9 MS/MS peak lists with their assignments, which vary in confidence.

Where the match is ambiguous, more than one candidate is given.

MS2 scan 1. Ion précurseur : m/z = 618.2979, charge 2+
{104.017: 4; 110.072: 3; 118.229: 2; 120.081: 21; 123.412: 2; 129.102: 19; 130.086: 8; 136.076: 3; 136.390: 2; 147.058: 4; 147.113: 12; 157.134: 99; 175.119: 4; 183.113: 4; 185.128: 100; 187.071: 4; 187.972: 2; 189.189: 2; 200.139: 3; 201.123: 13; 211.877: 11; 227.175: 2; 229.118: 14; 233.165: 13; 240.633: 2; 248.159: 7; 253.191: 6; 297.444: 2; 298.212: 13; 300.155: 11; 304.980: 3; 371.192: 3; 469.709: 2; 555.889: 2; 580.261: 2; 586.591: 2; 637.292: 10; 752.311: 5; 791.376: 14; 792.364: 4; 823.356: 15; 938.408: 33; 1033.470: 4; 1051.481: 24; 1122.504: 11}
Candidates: {"IALDADGNW[+31.9898]TK": "85%", "something unlisted": "15%"}
Labelled peaks:
* 147.113 = y1
* 248.159 = y2
* 637.292 = y5
* 823.356 = y7
* 1122.504 = y10
* 185.128 = b2
* 298.212 = b3
* 129.102 = y1-H2O
* 130.086 = y1-NH3
* 157.134 = a2
* 187.071 = int. DA
* 201.123 = int. LD-CO
* 229.118 = int. LD
* 300.155 = int. ALD
* 371.192 = int. ALDA

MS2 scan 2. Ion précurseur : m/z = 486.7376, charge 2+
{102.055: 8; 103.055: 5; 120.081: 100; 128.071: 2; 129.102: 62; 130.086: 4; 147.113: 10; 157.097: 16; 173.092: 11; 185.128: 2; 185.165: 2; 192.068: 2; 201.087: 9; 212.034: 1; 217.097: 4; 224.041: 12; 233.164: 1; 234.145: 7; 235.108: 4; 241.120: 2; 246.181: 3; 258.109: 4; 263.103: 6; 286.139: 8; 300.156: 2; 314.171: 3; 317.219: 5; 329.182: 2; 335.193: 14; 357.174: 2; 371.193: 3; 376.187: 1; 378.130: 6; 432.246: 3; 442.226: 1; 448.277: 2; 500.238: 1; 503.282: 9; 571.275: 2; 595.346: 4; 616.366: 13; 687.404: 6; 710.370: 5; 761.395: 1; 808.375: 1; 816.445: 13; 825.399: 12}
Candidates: {"FN[+0.9840]DFITSK": "99%"}
Labelled peaks:
* 147.113 = y1
* 234.145 = y2
* 335.193 = y3
* 448.277 = y4
* 595.346 = y5
* 710.370 = y6
* 825.399 = y7
* 263.103 = b2
* 378.130 = b3
* 129.102 = y1-H2O
* 130.086 = y1-NH3
* 808.375 = y7-NH3
* 235.108 = a2
* 376.187 = int. DFI
* 120.081 = immonium F

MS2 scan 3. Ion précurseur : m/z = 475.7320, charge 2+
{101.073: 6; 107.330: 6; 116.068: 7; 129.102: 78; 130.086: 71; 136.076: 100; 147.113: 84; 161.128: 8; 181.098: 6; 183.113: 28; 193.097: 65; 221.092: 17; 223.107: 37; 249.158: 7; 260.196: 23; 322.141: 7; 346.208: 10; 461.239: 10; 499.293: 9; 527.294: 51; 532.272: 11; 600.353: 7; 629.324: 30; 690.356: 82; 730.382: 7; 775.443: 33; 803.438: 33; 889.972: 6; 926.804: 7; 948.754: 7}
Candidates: unassigned

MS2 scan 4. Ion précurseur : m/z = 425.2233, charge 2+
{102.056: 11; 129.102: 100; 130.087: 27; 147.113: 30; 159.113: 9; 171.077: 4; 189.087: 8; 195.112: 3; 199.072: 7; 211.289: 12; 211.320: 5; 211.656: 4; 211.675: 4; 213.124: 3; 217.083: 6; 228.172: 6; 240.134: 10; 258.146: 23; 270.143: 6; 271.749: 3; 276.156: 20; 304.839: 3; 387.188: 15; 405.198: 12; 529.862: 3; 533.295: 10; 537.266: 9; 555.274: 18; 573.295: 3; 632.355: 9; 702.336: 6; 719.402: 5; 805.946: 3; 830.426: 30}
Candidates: {"ESVKEEK picked at isotope +1": "99%"}
Labelled peaks:
* 147.113 = y1
* 276.156 = y2
* 405.198 = y3
* 533.295 = y4
* 632.355 = y5
* 719.402 = y6
* 217.083 = b2
* 573.295 = b5
* 702.336 = b6
* 129.102 = y1-H2O
* 130.087 = y1-NH3
* 258.146 = y2-H2O
* 387.188 = y3-H2O
* 199.072 = b2-H2O
* 555.274 = b5-H2O
* 102.056 = a1
* 189.087 = a2
* 228.172 = int. VK

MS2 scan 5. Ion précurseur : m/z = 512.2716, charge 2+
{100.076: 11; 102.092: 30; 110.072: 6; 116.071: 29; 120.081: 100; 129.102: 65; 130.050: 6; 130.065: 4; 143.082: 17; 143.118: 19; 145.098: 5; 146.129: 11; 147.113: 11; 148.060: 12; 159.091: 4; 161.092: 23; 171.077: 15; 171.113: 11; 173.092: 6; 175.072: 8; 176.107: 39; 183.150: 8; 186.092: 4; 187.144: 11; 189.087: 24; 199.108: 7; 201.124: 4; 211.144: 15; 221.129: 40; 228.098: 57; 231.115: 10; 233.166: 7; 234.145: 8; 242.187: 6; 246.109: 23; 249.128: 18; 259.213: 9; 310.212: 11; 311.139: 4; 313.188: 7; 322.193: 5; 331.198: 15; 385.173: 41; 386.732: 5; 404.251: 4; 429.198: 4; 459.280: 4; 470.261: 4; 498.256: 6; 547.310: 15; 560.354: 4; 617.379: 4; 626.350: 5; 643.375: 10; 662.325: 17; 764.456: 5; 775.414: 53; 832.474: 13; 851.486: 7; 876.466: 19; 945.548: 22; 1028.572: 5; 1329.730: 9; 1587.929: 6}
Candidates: {"FTLDE[+14.0157]GLSK": "90%"}
Labelled peaks:
* 147.113 = y1
* 234.145 = y2
* 404.251 = y4
* 547.310 = y5
* 662.325 = y6
* 775.414 = y7
* 876.466 = y8
* 249.128 = b2
* 129.102 = y1-H2O
* 231.115 = b2-H2O
* 221.129 = a2
* 429.198 = int. LDE[+14.0157]G
* 120.081 = immonium F

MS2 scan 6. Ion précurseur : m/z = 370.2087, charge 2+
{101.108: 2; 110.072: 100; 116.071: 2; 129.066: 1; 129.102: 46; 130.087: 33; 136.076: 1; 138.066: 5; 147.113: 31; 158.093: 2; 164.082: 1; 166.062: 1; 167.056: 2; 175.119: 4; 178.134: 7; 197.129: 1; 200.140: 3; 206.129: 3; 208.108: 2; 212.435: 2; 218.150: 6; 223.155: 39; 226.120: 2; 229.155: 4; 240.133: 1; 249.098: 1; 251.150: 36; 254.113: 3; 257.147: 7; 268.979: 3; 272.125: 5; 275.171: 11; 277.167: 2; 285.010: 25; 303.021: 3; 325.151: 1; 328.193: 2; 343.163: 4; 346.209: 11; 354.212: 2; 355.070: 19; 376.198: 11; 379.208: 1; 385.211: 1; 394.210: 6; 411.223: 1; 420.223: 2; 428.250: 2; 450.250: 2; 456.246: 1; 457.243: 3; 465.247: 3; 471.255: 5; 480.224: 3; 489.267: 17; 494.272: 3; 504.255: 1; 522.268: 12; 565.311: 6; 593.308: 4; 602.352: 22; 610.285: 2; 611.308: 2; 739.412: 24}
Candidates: {"HLE[+14.0157]AGAK": "90%"}
Labelled peaks:
* 147.113 = y1
* 218.150 = y2
* 275.171 = y3
* 346.209 = y4
* 489.267 = y5
* 602.352 = y6
* 251.150 = b2
* 394.210 = b3
* 465.247 = b4
* 522.268 = b5
* 593.308 = b6
* 129.102 = y1-H2O
* 130.087 = y1-NH3
* 200.140 = y2-H2O
* 471.255 = y5-H2O
* 376.198 = b3-H2O
* 504.255 = b5-H2O
* 223.155 = a2
* 494.272 = a5
* 565.311 = a6
* 739.412 = prec
* 129.066 = int. AG
* 254.113 = int. E[+14.0157]AG-H2O
* 272.125 = int. E[+14.0157]AG
* 343.163 = int. E[+14.0157]AGA
* 385.211 = int. LE[+14.0157]AG
* 101.108 = immonium K
* 110.072 = immonium H

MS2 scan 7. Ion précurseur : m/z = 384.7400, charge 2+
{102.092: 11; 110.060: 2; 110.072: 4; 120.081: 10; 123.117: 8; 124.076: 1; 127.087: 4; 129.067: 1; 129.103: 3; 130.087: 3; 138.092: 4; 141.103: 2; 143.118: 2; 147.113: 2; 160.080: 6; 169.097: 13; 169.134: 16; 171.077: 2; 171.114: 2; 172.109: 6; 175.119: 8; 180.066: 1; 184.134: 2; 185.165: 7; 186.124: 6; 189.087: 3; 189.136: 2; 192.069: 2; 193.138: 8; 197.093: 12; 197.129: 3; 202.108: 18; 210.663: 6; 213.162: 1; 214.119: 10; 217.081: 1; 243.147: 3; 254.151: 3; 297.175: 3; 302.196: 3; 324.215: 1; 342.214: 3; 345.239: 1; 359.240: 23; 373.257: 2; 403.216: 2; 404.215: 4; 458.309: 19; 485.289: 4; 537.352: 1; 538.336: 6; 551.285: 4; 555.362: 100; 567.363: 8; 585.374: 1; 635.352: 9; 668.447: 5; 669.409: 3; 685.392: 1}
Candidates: {"VNPVGLR[+14.0157]": "90%"}
Labelled peaks:
* 189.136 = y1
* 359.240 = y3
* 458.309 = y4
* 555.362 = y5
* 669.409 = y6
* 214.119 = b2
* 172.109 = y1-NH3
* 342.214 = y3-NH3
* 538.336 = y5-NH3
* 197.093 = b2-NH3
* 186.124 = a2
* 143.118 = int. GL-CO
* 169.134 = int. PV-CO
* 171.114 = int. GL
* 197.129 = int. PV
* 254.151 = int. PVG

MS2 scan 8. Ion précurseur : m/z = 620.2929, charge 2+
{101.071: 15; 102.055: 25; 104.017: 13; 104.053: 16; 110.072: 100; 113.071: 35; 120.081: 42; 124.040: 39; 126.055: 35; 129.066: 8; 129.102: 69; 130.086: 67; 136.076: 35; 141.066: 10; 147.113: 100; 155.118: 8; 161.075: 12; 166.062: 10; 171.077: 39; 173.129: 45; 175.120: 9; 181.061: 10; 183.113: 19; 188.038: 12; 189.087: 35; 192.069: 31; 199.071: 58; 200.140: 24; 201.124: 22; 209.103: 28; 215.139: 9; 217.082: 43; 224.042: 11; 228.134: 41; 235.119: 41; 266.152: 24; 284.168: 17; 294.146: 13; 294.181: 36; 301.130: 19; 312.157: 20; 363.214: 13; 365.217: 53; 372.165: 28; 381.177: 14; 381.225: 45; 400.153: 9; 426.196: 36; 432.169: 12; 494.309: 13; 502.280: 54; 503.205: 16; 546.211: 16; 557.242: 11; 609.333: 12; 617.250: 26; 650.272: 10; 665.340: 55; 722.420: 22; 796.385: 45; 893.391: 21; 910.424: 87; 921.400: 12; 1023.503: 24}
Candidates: {"ESLNMYHAFK": "99%"}
Labelled peaks:
* 147.113 = y1
* 294.181 = y2
* 365.217 = y3
* 502.280 = y4
* 665.340 = y5
* 796.385 = y6
* 910.424 = y7
* 1023.503 = y8
* 217.082 = b2
* 129.102 = y1-H2O
* 130.086 = y1-NH3
* 893.391 = y7-NH3
* 199.071 = b2-H2O
* 312.157 = b3-H2O
* 426.196 = b4-H2O
* 557.242 = b5-H2O
* 102.055 = a1
* 189.087 = a2
* 173.129 = int. SL-CO
* 183.113 = int. SL-H2O
* 200.140 = int. LN-CO
* 201.124 = int. SL
* 209.103 = int. HA
* 228.134 = int. LN
* 301.130 = int. YH
* 372.165 = int. YHA
* 432.169 = int. MYH
* 503.205 = int. MYHA
* 546.211 = int. NMYH
* 104.053 = immonium M
* 110.072 = immonium H
* 120.081 = immonium F
* 136.076 = immonium Y

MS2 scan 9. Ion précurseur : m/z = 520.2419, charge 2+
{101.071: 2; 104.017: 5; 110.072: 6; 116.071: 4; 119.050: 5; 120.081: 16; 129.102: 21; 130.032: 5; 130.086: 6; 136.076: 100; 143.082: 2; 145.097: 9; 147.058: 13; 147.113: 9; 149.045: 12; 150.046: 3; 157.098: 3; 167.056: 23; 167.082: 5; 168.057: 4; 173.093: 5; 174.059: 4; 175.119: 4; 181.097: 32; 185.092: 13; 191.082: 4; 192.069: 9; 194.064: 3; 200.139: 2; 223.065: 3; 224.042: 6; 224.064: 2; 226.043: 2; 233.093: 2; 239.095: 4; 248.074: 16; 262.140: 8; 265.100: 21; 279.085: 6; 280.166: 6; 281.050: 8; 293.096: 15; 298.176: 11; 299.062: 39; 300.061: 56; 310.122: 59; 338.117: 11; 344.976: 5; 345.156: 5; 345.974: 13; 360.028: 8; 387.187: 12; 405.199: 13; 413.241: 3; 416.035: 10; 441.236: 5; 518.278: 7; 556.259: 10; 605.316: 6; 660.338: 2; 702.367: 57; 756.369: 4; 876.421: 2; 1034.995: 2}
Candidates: {"YC[+71.0371]PSIE[+14.0157]DK": "40%", "something unlisted": "60%"}
Labelled peaks:
* 147.113 = y1
* 262.140 = y2
* 405.199 = y3
* 518.278 = y4
* 605.316 = y5
* 702.367 = y6
* 876.421 = y7
* 338.117 = b2
* 129.102 = y1-H2O
* 130.086 = y1-NH3
* 387.187 = y3-H2O
* 310.122 = a2
* 280.166 = int. PSI-H2O
* 298.176 = int. PSI
* 441.236 = int. PSIE[+14.0157]
* 556.259 = int. PSIE[+14.0157]D
* 136.076 = immonium Y

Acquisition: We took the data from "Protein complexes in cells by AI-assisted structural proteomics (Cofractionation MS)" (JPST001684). The analysed material came from Bacillus subtilis subsp. subtilis str. 168. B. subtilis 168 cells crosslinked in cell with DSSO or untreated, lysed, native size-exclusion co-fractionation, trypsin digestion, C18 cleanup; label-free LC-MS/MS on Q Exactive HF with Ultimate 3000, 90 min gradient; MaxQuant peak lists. Digestion of the proteins employed trypsin.